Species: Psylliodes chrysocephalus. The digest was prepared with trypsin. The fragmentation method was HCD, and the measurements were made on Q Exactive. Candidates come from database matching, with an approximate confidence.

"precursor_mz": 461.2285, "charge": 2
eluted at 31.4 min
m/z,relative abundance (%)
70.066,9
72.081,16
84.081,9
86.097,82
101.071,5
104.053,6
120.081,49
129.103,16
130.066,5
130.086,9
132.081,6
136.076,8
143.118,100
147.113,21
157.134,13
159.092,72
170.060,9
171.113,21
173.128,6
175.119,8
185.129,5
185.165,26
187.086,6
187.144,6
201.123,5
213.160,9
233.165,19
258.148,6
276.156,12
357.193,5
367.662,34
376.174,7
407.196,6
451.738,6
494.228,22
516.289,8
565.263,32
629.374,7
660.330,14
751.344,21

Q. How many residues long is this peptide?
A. 8 residues.

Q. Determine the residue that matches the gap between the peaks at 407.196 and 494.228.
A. Spacing 87.032 -> serine (S), residue mass 87.032.

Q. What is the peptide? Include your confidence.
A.
1. GLWASMEK: confident, 99%

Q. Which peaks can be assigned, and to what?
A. a2 = 143.118; imm(L/I) = 86.097; imm(W) = 159.092; y6-NH3++ = 367.662; y5 = 565.263; y4 = 494.228; b2 = 171.113; y1 = 147.113; y6 = 751.344; y1-H2O = 129.103; y2 = 276.156; imm(K-NH3) = 84.081; y1-NH3 = 130.086; y6++ = 376.174; y2-H2O = 258.148; y3 = 407.196; imm(M) = 104.053; b3 = 357.193

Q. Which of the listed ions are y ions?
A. y1, y2, y3, y4, y5 and y6.